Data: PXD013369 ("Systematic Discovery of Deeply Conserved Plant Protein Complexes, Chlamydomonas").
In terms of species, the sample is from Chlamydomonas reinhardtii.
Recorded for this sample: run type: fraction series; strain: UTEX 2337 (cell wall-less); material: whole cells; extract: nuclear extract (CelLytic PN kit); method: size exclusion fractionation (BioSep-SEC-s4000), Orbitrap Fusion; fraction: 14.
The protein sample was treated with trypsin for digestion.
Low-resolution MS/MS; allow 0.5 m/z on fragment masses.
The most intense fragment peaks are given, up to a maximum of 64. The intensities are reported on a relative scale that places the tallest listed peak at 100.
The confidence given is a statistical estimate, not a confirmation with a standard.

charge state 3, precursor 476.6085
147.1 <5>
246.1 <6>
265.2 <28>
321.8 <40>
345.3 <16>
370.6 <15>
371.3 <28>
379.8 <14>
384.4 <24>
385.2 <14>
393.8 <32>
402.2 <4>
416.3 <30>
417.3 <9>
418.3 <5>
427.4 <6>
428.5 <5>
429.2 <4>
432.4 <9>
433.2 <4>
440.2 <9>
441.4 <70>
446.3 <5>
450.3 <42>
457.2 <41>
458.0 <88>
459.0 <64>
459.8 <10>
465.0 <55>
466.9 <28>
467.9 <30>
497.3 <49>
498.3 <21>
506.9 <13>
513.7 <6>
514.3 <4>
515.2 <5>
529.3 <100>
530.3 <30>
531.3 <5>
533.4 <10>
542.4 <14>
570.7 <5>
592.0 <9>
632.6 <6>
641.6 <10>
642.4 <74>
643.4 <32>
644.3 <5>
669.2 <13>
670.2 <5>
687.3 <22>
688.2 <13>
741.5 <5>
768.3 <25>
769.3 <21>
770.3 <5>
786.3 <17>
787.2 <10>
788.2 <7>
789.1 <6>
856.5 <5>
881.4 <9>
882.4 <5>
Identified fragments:
ion	m/z
y1	147.1
y2	246.1
y5++	265.2
y6++	321.8
y3	345.3
y7++	371.3
b8++	393.8
b4	402.2
y4	416.3
y4 M+1	417.3
y8++	429.2
b9-H2O++	441.4
b9++	450.3
y9++	457.2
b10++	506.9
y10++	514.3
b5	515.2
y5	529.3
y5 M+1	530.3
b11-H2O++	533.4
b11++	542.4
b12++	592.0
y6	642.4
y6 M+1	643.4
b7	687.3
b7 M+1	688.2
y7	741.5
b8-H2O	768.3
b8	786.3
b8 M+1	787.2
y8	856.5
b9-H2O	881.4
Shortlist:
1) ESANIGDVIIAVVK	0.99
Modified residues: none
Chemical formula: C63H110N16O21
Calculated monoisotopic mass: 1426.8031 Da
Matched intensity: 58%
Bonds covered: 10 of 13
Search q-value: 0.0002
From protein: Large ribosomal subunit protein uL14c (rpl14, P11094)
Species: Chlamydomonas reinhardtii